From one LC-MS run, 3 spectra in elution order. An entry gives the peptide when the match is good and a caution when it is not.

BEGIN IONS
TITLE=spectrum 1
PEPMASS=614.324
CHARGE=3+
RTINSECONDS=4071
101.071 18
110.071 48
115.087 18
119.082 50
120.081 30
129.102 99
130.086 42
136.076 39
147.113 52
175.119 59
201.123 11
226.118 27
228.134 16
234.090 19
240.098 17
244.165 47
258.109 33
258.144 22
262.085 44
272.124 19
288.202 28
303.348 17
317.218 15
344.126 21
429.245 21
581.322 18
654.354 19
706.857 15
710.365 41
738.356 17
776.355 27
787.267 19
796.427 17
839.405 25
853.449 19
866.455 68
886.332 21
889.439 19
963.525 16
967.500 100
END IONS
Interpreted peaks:
m/z 147.11: y1+
m/z 776.36: y6+
m/z 889.44: y7+
m/z 706.86: y13++
m/z 429.25: b5+
m/z 654.35: b7+
m/z 796.43: b9+
m/z 853.45: b10+
m/z 129.10: y1-H2O+
m/z 130.09: y1-NH3+
m/z 258.14: y2-H2O+
m/z 120.08: b3-H2O++
m/z 839.41: b17-NH3++
m/z 228.13: int. AGV
m/z 101.07: Imm-Q
m/z 110.07: Imm-H
Best candidate: KGATAPQAAGVIHTDFEK [90%]
Monoisotopic mass: 1839.9479 Da

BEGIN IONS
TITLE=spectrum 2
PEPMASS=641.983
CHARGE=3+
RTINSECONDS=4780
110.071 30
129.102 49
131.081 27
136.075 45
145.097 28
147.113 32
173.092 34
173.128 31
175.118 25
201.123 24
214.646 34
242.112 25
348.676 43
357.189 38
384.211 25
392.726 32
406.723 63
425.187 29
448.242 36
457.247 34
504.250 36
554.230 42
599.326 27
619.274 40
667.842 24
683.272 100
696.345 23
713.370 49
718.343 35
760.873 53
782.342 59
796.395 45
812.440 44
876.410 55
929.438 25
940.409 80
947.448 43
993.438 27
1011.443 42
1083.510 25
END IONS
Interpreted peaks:
m/z 147.11: y1+
m/z 425.19: y3+
m/z 554.23: y4+
m/z 683.27: y5+
m/z 782.34: y6+
m/z 940.41: y8+
m/z 1011.44: y9+
m/z 599.33: b5+
m/z 713.37: b6+
m/z 357.19: b6++
m/z 812.44: b7+
m/z 406.72: b7++
m/z 457.25: b8++
m/z 129.10: y1-H2O+
m/z 619.27: y5-CH4SO+
m/z 718.34: y6-CH4SO+
m/z 876.41: y8-CH4SO+
m/z 947.45: y9-CH4SO+
m/z 993.44: y9-H2O+
m/z 696.35: b6-NH3+
m/z 348.68: b6-NH3++
m/z 448.24: b8-H2O++
m/z 145.10: int. TA-CO
m/z 173.09: int. TA
m/z 173.13: int. VT-CO
m/z 201.12: int. VT
m/z 110.07: Imm-H
m/z 136.08: Imm-Y
Best candidate: KGHYLNVTAGTVEEMM(ox)K [55%]; KGHYLNVTAGTVEEM(ox)MK [40%]
The doubt is over which residue is modified.

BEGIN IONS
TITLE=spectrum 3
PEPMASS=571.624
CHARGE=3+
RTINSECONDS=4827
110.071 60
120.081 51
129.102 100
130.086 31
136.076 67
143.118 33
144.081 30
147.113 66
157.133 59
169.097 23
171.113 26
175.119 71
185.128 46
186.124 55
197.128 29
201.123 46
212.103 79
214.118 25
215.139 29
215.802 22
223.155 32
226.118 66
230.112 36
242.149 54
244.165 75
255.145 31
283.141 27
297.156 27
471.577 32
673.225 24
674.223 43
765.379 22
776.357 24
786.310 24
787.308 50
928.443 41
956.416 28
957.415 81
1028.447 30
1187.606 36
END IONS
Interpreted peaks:
m/z 147.11: y1+
m/z 776.36: y6+
m/z 1187.61: y11+
m/z 230.11: b3+
m/z 129.10: y1-H2O+
m/z 130.09: y1-NH3+
m/z 212.10: b3-H2O+
m/z 283.14: b4-H2O+
m/z 297.16: int. APQ
m/z 110.07: Imm-H
m/z 120.08: Imm-F
Best candidate: GATAPQAAGVIHTDFEK [90%]
Monoisotopic mass: 1711.8529 Da

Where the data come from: Sample conditions: organism: microbial mat metagenome (Epsilon- and Gammaproteobacteria); material: filamentous microbial biofilm; setting: shallow-water marine gas vent, about 3 m depth; extract: total protein, Laemmli buffer and urea, in-gel trypsin digest; method: label-free nanoLC-MS/MS, C18, Q Exactive HF, data-dependent acquisition. Protease: trypsin.